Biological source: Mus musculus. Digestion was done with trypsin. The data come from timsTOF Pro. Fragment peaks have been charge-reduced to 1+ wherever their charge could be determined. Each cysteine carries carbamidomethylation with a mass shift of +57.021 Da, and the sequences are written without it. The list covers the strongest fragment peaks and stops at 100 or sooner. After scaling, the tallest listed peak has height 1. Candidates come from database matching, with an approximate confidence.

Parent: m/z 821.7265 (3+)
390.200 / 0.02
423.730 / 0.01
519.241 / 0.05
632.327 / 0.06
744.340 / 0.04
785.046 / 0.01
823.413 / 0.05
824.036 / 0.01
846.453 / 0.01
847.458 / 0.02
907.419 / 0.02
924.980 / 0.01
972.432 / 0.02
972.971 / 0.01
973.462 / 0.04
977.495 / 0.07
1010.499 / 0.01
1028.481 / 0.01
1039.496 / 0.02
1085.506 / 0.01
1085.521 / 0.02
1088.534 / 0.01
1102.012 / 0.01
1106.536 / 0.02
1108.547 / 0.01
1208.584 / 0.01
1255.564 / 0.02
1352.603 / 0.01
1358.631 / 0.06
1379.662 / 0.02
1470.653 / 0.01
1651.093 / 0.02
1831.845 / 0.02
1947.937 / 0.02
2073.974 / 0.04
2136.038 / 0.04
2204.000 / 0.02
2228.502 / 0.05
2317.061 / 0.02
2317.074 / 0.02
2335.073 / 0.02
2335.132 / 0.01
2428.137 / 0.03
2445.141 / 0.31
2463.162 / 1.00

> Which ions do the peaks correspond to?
{"y3": 390.200, "y4": 519.241, "y5": 632.327, "y6": 846.453, "y6^2+": 423.730, "y7": 977.495, "y8": 1106.536, "y17^2+": 1010.499, "y20": 2335.073, "b10": 972.432, "b11": 1085.506, "b17": 1831.845, "b18^2+": 972.971, "b19": 2073.974, "b20^2+": 1102.012, "b21": 2317.061, "y8-H2O": 1088.534, "y16-NH3^2+": 973.462, "y20-H2O": 2317.074, "b17-H2O^2+": 907.419, "b19-H2O^2+": 1028.481, "precursor": 2463.162}

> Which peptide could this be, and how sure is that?
* GAAEDGDKLDIGNTEMK[hydroxyisobutyryl]LEENK, 90%

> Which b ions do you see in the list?
b10, b11, b17, b18, b19, b20 and b21.

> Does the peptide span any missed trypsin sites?
Cleavage was missed after K8, for a total of 1.

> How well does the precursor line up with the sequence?
The m/z should be 821.7234 in theory, so the error is +3.8 ppm.